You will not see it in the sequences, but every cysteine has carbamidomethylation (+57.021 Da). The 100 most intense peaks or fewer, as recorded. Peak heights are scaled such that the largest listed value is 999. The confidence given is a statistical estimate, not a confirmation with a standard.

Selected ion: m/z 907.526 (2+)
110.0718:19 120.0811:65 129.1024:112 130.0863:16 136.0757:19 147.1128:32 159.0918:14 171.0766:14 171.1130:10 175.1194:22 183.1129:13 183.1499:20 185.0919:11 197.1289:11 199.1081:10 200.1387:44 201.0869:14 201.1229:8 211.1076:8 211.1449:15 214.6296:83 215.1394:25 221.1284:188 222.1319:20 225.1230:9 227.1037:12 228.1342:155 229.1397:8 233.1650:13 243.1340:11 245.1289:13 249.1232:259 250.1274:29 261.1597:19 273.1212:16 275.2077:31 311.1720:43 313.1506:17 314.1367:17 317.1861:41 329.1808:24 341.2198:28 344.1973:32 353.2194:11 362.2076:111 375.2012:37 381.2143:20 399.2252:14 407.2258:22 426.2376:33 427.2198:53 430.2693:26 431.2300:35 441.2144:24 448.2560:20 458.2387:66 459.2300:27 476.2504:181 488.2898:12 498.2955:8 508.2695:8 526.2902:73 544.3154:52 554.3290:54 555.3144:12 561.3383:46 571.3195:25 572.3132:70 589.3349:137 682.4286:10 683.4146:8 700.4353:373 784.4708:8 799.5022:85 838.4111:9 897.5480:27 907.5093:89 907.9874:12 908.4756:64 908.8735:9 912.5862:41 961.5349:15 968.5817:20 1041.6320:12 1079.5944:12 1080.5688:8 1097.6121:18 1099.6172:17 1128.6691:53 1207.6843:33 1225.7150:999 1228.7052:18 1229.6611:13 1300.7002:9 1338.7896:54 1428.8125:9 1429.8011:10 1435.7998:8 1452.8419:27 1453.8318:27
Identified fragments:
m/z 120.0811: imm. F
m/z 129.1024: y1-H2O
m/z 130.0863: y1-NH3
m/z 147.1128: y1
m/z 183.1499: int LP-CO
m/z 185.0919: int PS
m/z 197.1289: int VP
m/z 200.1387: int LN-CO
m/z 211.1449: int LP
m/z 215.1394: int TL
m/z 221.1284: a2
m/z 222.1319: a2 M+1
m/z 225.1230: int EI-H2O
m/z 228.1342: int LN
m/z 229.1397: int LN M+1
m/z 233.1650: int FL-CO
m/z 243.1340: int EI
m/z 249.1232: b2
m/z 250.1274: b2 M+1
m/z 261.1597: int FL
m/z 275.2077: y2
m/z 311.1720: int VPN
m/z 313.1506: int PNT
m/z 314.1367: int PSE
m/z 329.1808: int NTL
m/z 341.2198: int LNL
m/z 344.1973: b3-H2O
m/z 362.2076: b3
m/z 375.2012: int FLN
m/z 426.2376: int PNTL
m/z 427.2198: int LPSE
m/z 448.2560: a4
m/z 458.2387: b4-H2O
m/z 476.2504: b4
m/z 488.2898: int FLNL
m/z 526.2902: int PSEIV
m/z 554.3290: int PNTLK
m/z 561.3383: a5
m/z 571.3195: b5-H2O
m/z 572.3132: b5-NH3
m/z 589.3349: b5
m/z 682.4286: y6-H2O
m/z 683.4146: y6-NH3
m/z 700.4353: y6
m/z 799.5022: y7
m/z 912.5862: y8
m/z 1041.6320: y9
m/z 1128.6691: y10
m/z 1225.7150: y11
m/z 1338.7896: y12
m/z 1452.8419: y13
Peptide call: TFLNLPSEIVPNTLKK
Estimated confidence: near certain
Other contenders: none in contention
Modifications: none
Molecular formula: C84H140N20O24
Calculated monoisotopic mass: 1813.0349 Da
Intensity explained: 79%
Observed mass: 1813.037 Da
Order taken from the database: T1-F2, P11-L14

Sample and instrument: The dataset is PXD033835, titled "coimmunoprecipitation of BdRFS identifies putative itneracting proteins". The sample was obtained from Brachypodium distachyon. The sample: material: leaf; health: healthy; extract: co-immunoprecipitation eluate, in-gel trypsin digest. enzyme=trypsin. Instrument: Q Exactive HF. Charge deconvolution was applied to those fragments whose charge was readable.